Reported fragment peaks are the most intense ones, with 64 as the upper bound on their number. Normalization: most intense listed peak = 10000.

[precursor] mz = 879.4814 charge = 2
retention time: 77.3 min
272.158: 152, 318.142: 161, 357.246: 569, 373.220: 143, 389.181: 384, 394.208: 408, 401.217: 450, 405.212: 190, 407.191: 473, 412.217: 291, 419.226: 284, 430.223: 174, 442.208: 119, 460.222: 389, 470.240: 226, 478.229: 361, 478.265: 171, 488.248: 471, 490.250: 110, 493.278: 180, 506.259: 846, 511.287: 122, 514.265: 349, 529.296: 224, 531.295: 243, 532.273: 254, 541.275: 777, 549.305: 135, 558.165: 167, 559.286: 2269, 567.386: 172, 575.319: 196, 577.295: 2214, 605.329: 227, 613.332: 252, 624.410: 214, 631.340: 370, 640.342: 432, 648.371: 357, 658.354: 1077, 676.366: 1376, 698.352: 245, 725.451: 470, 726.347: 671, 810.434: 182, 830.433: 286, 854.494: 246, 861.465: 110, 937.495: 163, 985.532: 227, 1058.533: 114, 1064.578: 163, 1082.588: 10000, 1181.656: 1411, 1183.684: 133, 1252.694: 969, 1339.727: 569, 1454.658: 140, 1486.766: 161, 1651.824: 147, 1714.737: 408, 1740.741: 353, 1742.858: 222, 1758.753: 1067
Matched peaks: y3 = 357.246, y5 = 567.386, y6 = 624.410, y7 = 725.451, y8 = 854.494, y9 = 985.532, y9++ = 493.278, y10 = 1082.588, y11 = 1181.656, y12 = 1252.694, y13 = 1339.727, b3 = 272.158, b4 = 419.226, b5 = 506.259, b6 = 577.295, b7 = 676.366, y10-H2O = 1064.578, b4-H2O = 401.217, b5-H2O = 488.248, b6-H2O = 559.286, b7-H2O = 658.354, a5 = 478.265, a6 = 549.305, a7 = 648.371, int(FSAV) = 405.212, int(TFSA) = 407.191
Assignment: AVTFSAVPMETGPIPIK (prob. 99%)
Modifications: none | Molecular formula: C81H132N18O23S | Calculated mass: 1756.9433 Da | Explained intensity: 70% | Backbone bonds with an ion: 11 of 16 | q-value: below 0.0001 | Neutral mass: 1756.948 Da | Residues whose order the peaks leave open: A1-T3, P13-I14, P15-K17

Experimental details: Digest: trypsin. Instrument of acquisition: timsTOF Pro.